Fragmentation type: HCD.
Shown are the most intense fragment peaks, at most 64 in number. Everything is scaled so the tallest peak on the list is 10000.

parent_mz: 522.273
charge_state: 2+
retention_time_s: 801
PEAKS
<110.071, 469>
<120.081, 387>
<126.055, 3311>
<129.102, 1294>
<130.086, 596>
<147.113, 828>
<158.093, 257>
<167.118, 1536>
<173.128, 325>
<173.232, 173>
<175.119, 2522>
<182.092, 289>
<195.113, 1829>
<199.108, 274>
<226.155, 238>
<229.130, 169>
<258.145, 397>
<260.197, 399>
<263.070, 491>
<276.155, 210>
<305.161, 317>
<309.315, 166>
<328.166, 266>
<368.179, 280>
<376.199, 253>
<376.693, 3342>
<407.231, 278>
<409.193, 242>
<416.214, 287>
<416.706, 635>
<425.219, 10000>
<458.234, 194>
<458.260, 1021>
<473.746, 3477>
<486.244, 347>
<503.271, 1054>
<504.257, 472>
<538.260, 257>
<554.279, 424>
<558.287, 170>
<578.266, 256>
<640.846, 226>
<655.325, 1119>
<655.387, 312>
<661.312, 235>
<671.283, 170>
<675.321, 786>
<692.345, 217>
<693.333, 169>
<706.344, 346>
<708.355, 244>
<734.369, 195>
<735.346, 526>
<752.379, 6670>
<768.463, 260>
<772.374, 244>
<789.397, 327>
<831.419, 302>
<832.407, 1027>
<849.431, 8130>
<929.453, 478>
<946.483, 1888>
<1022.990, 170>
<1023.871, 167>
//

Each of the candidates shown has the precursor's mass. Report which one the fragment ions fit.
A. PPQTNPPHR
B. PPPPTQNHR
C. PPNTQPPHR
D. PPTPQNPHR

Candidate B: PPPPTQNHR. Matched ions (b and y): 7 for A, 11 for B, 7 for C and 6 for D.

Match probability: 0.99
Annotated peaks: y7^2 425.219, y7 849.431, y6 752.379, y8^2 473.746, y6^2 376.693, y1 175.119, y8 946.483, b2 195.113, a2 167.118, y5 655.325, y7-17 832.407, int. PPTQNH 675.321, y7-17^2 416.706, y6-17 735.346, y8-17 929.453, Imm-H 110.071, y4 554.279, y7-18 831.419, y7-18^2 416.214, y6-17^2 368.179, int. PT 199.108, y5^2 328.166, y1-17 158.093, int. PPTQN 538.260, int. PTQNH 578.266, y3-17 409.193, y6-18 734.369